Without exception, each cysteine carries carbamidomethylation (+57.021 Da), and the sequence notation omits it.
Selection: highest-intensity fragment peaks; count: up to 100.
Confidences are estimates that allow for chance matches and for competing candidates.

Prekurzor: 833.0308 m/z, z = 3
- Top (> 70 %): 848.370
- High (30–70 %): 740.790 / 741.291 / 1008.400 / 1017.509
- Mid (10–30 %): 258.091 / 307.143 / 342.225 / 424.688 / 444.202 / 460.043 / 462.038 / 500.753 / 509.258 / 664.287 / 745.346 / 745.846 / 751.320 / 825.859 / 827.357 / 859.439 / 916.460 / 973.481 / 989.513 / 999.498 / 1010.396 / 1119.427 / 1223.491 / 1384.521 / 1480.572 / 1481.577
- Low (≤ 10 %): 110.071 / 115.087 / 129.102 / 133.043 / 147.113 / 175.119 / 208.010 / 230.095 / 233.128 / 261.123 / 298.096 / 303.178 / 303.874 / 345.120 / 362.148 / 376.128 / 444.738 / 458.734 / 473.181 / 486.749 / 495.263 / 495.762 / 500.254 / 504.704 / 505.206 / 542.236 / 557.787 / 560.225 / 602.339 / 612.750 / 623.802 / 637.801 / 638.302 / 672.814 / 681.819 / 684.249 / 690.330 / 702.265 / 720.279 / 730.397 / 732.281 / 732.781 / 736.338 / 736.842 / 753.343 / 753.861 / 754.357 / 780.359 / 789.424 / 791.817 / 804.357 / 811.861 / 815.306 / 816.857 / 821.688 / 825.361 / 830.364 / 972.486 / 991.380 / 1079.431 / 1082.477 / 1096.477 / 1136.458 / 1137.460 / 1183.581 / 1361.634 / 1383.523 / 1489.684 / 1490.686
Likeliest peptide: GKRPYQEGTPCSQCPSGYHCK
Match confidence: 99%
Mods: only the fixed ones; Chemical formula: C103H157N33O34S3; Error: -1.1 ppm; Explained intensity: 79%; Bond coverage: 16 of 20; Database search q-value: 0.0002; Protein: Peptidase inhibitor 16 (PI16, Q6UXB8); Residues: 173-193; Protein's organism: Homo sapiens; Precursor neutral mass: 2496.071 Da; Order taken from the database: G1-R3, P4-Y5, G17-Y18
Fragment ions: 110.071 H immonium; 129.102 y1-18; 133.043 C(cam) immonium; 147.113 y1; 230.095 int(PC-28); 233.128 int(PY-28); 258.091 int(PC); 261.123 int(PY); 298.096 int(HC); 307.143 y2; 342.225 b3; 345.120 int(PCS); 376.128 int(CSQ); 424.688 y7^2; 444.202 y3; 458.734 b8^2; 473.181 int(PCSQ); 500.254 b9-18^2; 500.753 b9-18^2 iso1; 504.704 y8^2; 505.206 y8^2 iso1; 509.258 b9^2; 542.236 int(PSGYH); 557.787 b10^2; 560.225 y9-17^2; 602.339 b5; 637.801 b11^2; 664.287 y5; 702.265 int(PSGYHC); 730.397 b6; 732.281 y12-17^2; 732.781 y12-17^2 iso1; 736.338 b13-18^2; 736.842 b13-18^2 iso1; 740.790 y12^2; 741.291 y12^2 iso1; 745.346 b13^2; 745.846 b13^2 iso1; 751.320 y6; 825.361 b14^2; 825.859 b14^2 iso1; 827.357 precursor-17^3; 830.364 y7-18; 848.370 y7; 859.439 b7; 916.460 b8; 989.513 a9; 991.380 y8-17; 999.498 b9-18; 1008.400 y8; 1017.509 b9; 1119.427 y9-17; 1136.458 y9; 1223.491 y10; 1361.634 b12; 1383.523 y11; 1480.572 y12; 1481.577 y12 iso1; 1489.684 b13

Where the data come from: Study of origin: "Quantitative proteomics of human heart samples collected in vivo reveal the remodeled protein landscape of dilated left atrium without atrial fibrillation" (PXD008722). Source species: Homo sapiens. Experimental condition: material: right atrium biopsy; clinical group: mitral valve regurgitation; fraction: 1. For digestion, trypsin was used. Fragmentation by HCD; spectra measured on Q Exactive.